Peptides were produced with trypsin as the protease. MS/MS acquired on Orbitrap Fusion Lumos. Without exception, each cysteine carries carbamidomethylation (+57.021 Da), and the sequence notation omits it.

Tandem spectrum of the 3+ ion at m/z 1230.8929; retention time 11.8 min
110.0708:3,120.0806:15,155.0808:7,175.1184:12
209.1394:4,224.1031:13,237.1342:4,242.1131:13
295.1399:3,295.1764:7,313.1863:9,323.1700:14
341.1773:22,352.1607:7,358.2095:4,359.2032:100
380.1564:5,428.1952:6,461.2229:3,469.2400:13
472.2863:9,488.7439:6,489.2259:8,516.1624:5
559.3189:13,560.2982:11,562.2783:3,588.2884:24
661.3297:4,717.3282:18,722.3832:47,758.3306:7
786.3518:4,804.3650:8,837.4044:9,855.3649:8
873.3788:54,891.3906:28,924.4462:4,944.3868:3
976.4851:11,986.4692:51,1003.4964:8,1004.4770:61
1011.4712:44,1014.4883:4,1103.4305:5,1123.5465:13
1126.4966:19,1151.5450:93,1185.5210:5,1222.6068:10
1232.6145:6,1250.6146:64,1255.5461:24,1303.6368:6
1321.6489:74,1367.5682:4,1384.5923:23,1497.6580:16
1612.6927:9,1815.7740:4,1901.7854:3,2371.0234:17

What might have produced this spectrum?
{"HVDHVESSLFVAPGSVQSSDDLEEDSSDYSIPSR": 0.99}

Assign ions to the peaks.
| m/z | ion |
|---|---|
| 110.0708 | immonium H |
| 120.0806 | immonium F |
| 155.0808 | PG internal |
| 175.1184 | y1 |
| 209.1394 | a2 |
| 224.1031 | PGS-H2O internal |
| 237.1342 | b2 |
| 242.1131 | PGS internal |
| 352.1607 | b3 |
| 359.2032 | y3 |
| 469.2400 | PGSVQ internal |
| 472.2863 | y4 |
| 559.3189 | y5 |
| 588.2884 | b5 |
| 661.3297 | b12++ |
| 717.3282 | b6 |
| 722.3832 | y6 |
| 786.3518 | b7-H2O |
| 804.3650 | b7 |
| 837.4044 | y7 |
| 855.3649 | y15-H2O++ |
| 873.3788 | b8-H2O |
| 891.3906 | b8 |
| 924.4462 | y8 |
| 976.4851 | a9 |
| 986.4692 | b9-H2O |
| 1004.4770 | b9 |
| 1011.4712 | y9 |
| 1123.5465 | a10 |
| 1126.4966 | y10 |
| 1151.5450 | b10 |
| 1185.5210 | y22++ |
| 1232.6145 | b11-H2O |
| 1250.6146 | b11 |
| 1255.5461 | y11 |
| 1303.6368 | b12-H2O |
| 1321.6489 | b12 |
| 1367.5682 | y12-NH3 |
| 1384.5923 | y12 |
| 1497.6580 | y13 |
| 1612.6927 | y14 |
| 1901.7854 | y17 |

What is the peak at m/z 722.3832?
The signal at m/z 722.3832 corresponds to y6, namely the last 6 residues (YSIPSR), charge 1+.

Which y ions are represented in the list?
y1, y3, y4, y5, y6, y7, y8, y9, y10, y11, y12, y13, y14, y17 and y22.

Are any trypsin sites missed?
There are none.

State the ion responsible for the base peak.
The ion y3 gives the peak at m/z 359.2032; it corresponds to the last 3 residues (PSR), charge 1+.